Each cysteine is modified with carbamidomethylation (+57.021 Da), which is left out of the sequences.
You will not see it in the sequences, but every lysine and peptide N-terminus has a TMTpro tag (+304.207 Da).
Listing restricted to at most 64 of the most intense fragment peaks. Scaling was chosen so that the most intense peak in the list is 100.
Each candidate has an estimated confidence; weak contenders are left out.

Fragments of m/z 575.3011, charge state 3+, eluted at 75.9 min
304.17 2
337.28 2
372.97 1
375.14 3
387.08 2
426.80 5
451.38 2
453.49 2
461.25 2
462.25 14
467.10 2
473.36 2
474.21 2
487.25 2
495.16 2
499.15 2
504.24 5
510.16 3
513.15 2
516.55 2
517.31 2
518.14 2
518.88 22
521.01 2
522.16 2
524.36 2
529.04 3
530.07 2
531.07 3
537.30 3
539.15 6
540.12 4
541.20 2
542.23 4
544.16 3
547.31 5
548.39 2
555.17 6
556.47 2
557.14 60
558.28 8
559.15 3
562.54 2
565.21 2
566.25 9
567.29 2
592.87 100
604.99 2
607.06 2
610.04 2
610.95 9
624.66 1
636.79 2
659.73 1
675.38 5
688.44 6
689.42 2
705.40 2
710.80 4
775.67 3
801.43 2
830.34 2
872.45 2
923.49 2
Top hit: EAEAM(ox)ALLAEAER
Reliability: near certain, 99%
Other contenders: none
Monoisotopic mass: 1722.8783 Da
Explained intensity: 34%
Bond coverage: 6 of 12
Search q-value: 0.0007
Protein: Alpha-soluble NSF attachment protein (NAPA, P54920)
Residues: 7-19
Precursor neutral mass: 1722.881 Da
Peak assignments:
- y2, 304.17
- y3, 375.14
- y4, 504.24
- y6, 688.44
- b4, 705.40
- b6^2, 462.25
- b7^2, 518.88
- y5-H2O, 557.14
- b8-H2O^2, 566.25
- y6 M+1, 689.42

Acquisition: Material from Homo sapiens was analysed. The protease used was trypsin. Instrument: Orbitrap Eclipse; fragmentation: CID. MS2 resolution: low (0.5 m/z tolerance).